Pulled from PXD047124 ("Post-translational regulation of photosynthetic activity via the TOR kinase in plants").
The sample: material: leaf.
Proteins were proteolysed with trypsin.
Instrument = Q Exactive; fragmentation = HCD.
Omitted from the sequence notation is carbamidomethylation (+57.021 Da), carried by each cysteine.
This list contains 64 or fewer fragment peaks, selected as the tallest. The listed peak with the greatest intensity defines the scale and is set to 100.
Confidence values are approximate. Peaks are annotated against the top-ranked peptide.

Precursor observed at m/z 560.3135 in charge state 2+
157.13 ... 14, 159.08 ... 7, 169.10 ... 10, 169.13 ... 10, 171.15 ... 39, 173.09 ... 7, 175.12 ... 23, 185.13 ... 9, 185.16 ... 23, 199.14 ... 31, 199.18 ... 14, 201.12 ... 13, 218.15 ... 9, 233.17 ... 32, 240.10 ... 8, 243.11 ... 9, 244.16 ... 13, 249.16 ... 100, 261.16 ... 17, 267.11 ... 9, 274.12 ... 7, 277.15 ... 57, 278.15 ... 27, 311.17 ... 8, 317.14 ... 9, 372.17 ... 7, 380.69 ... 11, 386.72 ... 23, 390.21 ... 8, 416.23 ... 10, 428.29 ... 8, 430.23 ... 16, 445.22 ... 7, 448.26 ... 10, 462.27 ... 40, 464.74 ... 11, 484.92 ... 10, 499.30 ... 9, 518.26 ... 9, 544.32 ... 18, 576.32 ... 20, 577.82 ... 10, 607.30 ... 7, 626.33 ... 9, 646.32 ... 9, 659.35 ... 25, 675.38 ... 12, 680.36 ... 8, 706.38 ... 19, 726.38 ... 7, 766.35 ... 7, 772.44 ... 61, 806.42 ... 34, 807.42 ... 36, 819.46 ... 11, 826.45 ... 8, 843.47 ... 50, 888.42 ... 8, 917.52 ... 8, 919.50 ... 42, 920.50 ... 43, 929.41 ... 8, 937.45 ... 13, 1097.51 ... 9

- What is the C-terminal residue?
  K, that is, lysine.

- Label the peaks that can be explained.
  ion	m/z
y2	218.15
y4	462.27
y5	576.32
y6	675.38
y7	772.44
y7²⁺	386.72
y8	843.47
b2	277.15
y2-NH3	201.12
y8-NH3	826.45
a2	249.16
int(PVN)	311.17
int(PVNPFA)	626.33

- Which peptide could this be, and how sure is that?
  YLAPVNPFAK (confident)

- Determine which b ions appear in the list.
  b2.